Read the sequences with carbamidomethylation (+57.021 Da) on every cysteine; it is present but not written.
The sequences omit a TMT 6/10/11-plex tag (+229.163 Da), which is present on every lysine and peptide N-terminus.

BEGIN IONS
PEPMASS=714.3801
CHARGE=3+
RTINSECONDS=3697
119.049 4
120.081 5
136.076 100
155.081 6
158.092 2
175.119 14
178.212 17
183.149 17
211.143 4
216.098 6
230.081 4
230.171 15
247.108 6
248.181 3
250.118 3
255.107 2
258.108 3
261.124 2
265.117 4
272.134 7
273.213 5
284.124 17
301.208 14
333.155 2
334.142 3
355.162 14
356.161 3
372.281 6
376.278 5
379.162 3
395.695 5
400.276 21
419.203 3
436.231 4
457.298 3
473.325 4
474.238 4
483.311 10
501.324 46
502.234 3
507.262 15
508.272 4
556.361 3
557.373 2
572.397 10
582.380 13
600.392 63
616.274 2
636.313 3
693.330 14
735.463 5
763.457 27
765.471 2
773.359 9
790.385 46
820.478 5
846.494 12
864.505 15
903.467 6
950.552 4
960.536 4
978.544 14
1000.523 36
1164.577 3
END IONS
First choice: AVTVYTNYPLPGEAFNR 0.99
Formula: C96[13C]4H150N23[15N]O28; Precursor error: +1.3 ppm; Share of listed intensity explained: 90%; Bonds covered: 15 of 16; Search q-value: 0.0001; Protein match: Glycogen debranching enzyme (Agl, F8VPN4); Taxon: Mus musculus; Residues the ladder does not order: F15-N16
Interpreted peaks: 175.12 = y1+; 436.23 = y3+; 507.26 = y4+; 636.31 = y5+; 693.33 = y6+; 790.39 = y7+; 395.70 = y7++; 903.47 = y8+; 1000.52 = y9+; 301.21 = b1+; 400.28 = b2+; 501.32 = b3+; 600.39 = b4+; 763.46 = b5+; 864.51 = b6+; 978.54 = b7+; 158.09 = y1-NH3+; 272.13 = y2-NH3+; 419.20 = y3-NH3+; 773.36 = y7-NH3+; 483.31 = b3-H2O+; 582.38 = b4-H2O+; 846.49 = b6-H2O+; 960.54 = b7-H2O+; 273.21 = a1+; 372.28 = a2+; 473.33 = a3+; 572.40 = a4+; 735.46 = a5+; 950.55 = a7+; 155.08 = int. PG; 183.15 = int. PL-CO; 211.14 = int. PL; 216.10 = int. TN; 247.11 = int. YT-H2O; 258.11 = int. GEA; 261.12 = int. YP; 265.12 = int. YT; 284.12 = int. PGE; 333.16 = int. AFN; 355.16 = int. PGEA; 379.16 = int. YTN; 616.27 = int. PGEAFN; 120.08 = immonium F; 136.08 = immonium Y; 230.17 = intact tag

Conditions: The sample was sourced from Mus musculus. Sample details: run type: fraction series; material: tibialis anterior muscle. Proteolysis was carried out with trypsin. Acquisition: HCD on LTQ Orbitrap Elite.